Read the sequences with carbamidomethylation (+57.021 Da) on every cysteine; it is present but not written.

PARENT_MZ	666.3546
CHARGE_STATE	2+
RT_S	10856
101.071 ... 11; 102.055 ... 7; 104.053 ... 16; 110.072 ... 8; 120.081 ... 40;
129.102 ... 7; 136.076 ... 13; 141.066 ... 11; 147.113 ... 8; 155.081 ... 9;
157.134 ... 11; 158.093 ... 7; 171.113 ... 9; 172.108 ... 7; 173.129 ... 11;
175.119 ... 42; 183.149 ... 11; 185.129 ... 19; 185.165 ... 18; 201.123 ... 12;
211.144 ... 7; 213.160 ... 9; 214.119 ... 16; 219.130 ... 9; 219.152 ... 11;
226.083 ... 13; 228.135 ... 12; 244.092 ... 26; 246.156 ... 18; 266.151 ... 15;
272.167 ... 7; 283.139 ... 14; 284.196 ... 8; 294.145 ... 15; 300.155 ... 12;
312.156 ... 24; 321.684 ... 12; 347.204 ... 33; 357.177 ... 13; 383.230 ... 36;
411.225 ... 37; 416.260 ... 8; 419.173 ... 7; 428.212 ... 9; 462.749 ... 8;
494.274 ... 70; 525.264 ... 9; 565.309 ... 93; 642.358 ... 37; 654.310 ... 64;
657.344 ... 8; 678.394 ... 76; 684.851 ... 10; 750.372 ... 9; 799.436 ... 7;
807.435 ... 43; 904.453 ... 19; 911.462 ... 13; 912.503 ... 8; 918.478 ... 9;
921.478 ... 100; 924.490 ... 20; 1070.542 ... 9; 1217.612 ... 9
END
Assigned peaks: 175.12 is y1, 246.16 is y2, 347.20 is y3, 494.27 is y4, 565.31 is y5, 678.39 is y6, 807.44 is y7, 921.48 is y8, 312.16 is b3, 411.23 is b4, 525.26 is b5, 654.31 is b6, 158.09 is y1-NH3, 904.45 is y8-NH3, 294.15 is b3-H2O, 750.37 is b7-NH3, 383.23 is a4, 657.34 is parent-H2O++, 157.13 is internal LA-CO, 173.13 is internal SL-CO, 185.13 is internal LA, 185.17 is internal LV-CO, 201.12 is internal SL, 213.16 is internal LV, 214.12 is internal VN, 226.08 is internal NE-H2O, 244.09 is internal NE, 357.18 is internal NEL, 428.21 is internal NELA, 101.07 is imm Q, 102.06 is imm E, 120.08 is imm F
Call: [Gln->pyro-Glu]-QSLVNELAFTAR
Match probability: 0.99
PTMs: cyclisation to pyroglutamate on the N-terminus | Formula: C59H94N16O19 | Monoisotopic mass: 1330.6881 Da | Cleavages seen: 9 of 11 | Precursor neutral mass: 1330.695 Da | Residues the ladder does not order: Q1-L3

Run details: Species: Homo sapiens. Fragmentation was done with HCD.